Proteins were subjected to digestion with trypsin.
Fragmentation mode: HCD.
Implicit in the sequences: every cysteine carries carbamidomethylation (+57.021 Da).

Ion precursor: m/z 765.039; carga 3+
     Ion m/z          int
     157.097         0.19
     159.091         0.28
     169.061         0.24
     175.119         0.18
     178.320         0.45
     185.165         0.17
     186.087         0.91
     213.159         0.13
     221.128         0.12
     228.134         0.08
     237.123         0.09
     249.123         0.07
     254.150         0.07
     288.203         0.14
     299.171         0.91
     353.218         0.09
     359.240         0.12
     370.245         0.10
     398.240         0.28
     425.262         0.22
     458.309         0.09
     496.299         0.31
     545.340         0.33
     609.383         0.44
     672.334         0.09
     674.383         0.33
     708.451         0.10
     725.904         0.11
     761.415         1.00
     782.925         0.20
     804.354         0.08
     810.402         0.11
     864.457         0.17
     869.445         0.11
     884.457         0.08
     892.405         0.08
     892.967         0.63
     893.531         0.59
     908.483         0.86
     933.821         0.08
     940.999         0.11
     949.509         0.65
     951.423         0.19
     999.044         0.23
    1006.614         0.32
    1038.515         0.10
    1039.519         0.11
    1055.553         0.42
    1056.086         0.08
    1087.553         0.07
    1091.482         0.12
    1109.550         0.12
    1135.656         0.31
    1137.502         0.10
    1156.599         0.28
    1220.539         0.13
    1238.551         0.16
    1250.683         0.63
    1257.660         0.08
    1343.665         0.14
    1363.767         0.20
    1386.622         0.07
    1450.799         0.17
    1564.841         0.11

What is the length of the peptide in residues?
A total of 19 residues.

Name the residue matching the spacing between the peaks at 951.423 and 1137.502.
The gap amounts to 186.079; the matching residue is tryptophan (W) at residue mass 186.079.

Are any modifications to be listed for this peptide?
Negative.

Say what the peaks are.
{"y1": 175.119, "y3": 359.240, "y4": 458.309, "y5": 545.340, "y6": 674.383, "y7": 761.415, "y8": 908.483, "y9": 1055.553, "y10": 1156.599, "b7": 804.354, "b8": 951.423, "b9": 1137.502, "b10": 1238.551, "y9-NH3": 1038.515, "b10-H2O": 1220.539, "imm. W": 159.091, "y9-NH3 iso1": 1039.519}

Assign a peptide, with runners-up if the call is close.
LKASDCEFWTFFSESVLAR - 99%
Further peaks fit a co-eluting peptide: GQLVIGYNSLDELQGVLAHIR (3+, m/z 765.76): b2 186.087, y2 288.203, b3 299.171, b4 398.240, y3 425.262, y4 496.299, y5 609.383, y6 708.451, y8 893.531, y9 1006.614, y10 1135.656, y11 1250.683, y12 1363.767, y13 1450.799, y14 1564.841